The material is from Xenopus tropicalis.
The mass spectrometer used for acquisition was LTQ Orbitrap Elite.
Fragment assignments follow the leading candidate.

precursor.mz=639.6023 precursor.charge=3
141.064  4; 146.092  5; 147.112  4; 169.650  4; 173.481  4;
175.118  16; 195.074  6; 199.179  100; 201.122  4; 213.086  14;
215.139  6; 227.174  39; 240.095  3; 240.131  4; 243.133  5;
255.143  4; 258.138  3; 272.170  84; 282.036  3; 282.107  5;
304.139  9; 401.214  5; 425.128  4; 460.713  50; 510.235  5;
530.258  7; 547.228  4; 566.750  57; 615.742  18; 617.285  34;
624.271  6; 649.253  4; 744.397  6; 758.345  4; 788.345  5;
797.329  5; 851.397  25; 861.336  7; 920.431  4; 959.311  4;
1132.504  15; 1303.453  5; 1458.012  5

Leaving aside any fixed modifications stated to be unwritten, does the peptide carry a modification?
Yes. To report: phosphorylation on S9.

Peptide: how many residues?
It has 16 residues.

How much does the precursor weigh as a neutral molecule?
Take the m/z, subtract 1.00728, multiply what remains by 3, and you get 1915.785 Da.

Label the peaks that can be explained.
175.118 (y1 +R), 272.170 (y2 +P), 401.214 (y3 +E), 530.258 (y4 +E), 617.285 (y5 +S), 851.397 (y7 +PH), 615.742 (y10++ +PDS(+79.97)), 227.174 (b2 +LL), 255.143 (y2-NH3), 920.431 (y8-H3PO4), 460.713 (y8-H3PO4++), 1132.504 (y10-H3PO4), 566.750 (y10-H3PO4++), 624.271 (y11-H3PO4++), 199.179 (a2), 213.086 (DP internal), 215.139 (LE-CO internal), 243.133 (LE internal)

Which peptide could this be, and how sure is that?
- LLETDDPDS(+79.97)PHSEEPR 0.99